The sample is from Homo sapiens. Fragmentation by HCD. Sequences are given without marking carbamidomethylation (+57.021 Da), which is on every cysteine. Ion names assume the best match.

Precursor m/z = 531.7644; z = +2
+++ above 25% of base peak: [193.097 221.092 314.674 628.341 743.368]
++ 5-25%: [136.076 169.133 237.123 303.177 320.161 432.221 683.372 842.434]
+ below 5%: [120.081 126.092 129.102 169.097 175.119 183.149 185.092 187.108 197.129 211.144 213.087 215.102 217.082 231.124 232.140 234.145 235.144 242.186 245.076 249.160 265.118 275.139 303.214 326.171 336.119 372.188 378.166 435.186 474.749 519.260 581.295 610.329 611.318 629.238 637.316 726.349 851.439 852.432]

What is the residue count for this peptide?
Peptide length = 10 residues.

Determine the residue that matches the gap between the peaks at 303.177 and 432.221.
The residue mass of glutamate (E) is 129.043, which matches the gap of 129.044.

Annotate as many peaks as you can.
y1 +R	175.12
y2 +G	232.14
y3 +A	303.18
y4 +E	432.22
y6 +PV	628.34
y6(2+)	314.67
y7 +D	743.37
y7(2+)	372.19
y8 +V	842.43
b2 +GY	221.09
b3 +V	320.16
b4 +D	435.19
y6-18	610.33
y6-17	611.32
a2	193.10
internal-PV-28	169.13
internal-DP-28	185.09
internal-VD-28	187.11
internal-PV	197.13
internal-DP	213.09
internal-VD	215.10
internal-PVE	326.17
internal-YVD	378.17
Y immonium	136.08

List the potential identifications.
GYVDPVEAGR
Assignment confidence: 0.99

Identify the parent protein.
Protein adenylyltransferase FICD (FICD, Q9BVA6), residues 299 to 308.

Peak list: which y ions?
y1, y2, y3, y4, y6, y7 and y8.

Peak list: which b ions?
b2, b3 and b4.